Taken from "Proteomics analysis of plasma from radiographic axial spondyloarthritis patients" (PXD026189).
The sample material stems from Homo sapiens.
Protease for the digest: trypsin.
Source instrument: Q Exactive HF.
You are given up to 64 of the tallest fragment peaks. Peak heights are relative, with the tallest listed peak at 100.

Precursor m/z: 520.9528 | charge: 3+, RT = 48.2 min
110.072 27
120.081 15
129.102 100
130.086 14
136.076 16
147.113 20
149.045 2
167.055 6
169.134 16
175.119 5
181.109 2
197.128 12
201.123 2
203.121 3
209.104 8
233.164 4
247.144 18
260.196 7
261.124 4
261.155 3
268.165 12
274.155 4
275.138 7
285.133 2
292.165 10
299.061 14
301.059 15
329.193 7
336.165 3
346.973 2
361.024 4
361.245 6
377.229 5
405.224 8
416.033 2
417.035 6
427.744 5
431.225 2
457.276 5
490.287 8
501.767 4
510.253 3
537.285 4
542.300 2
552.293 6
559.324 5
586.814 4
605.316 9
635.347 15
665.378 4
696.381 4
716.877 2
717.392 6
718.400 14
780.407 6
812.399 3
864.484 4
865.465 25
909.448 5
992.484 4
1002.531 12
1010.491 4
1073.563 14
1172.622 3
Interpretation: KYPVAHFIDQ(deam)TLK
Conf.: 99%
Mods: deamidation on Q10
Formula: C74H113N17O20
Error: +1.1 ppm
Matched intensity: 75%
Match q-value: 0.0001
From protein: Plasma protease C1 inhibitor (SERPING1, P05155)
Organism: Homo sapiens
Precursor neutral mass: 1559.837 Da
Stretches of unproven order: none
Ions assigned: 110.072 = Imm-H | 120.081 = Imm-F | 129.102 = y1-H2O | 130.086 = y1-NH3 | 136.076 = Imm-Y | 147.113 = y1 | 169.134 = PV-CO internal | 181.109 = AH-CO internal | 197.128 = PV internal | 209.104 = AH internal | 260.196 = y2 | 261.124 = YP internal | 268.165 = PVA internal | 274.155 = b2-H2O | 275.138 = b2-NH3 | 285.133 = HF internal | 292.165 = b2 | 361.245 = y3 | 405.224 = PVAH internal | 431.225 = YPVA internal | 490.287 = y4 | 501.767 = y8^2 | 537.285 = y9^2 | 542.300 = b5-NH3 | 552.293 = PVAHF internal | 559.324 = b5 | 586.814 = y10^2 | 605.316 = y5 | 635.347 = y11^2 | 665.378 = PVAHFI internal | 696.381 = b6 | 716.877 = y12^2 | 718.400 = y6 | 865.465 = y7 | 1002.531 = y8 | 1073.563 = y9 | 1172.622 = y10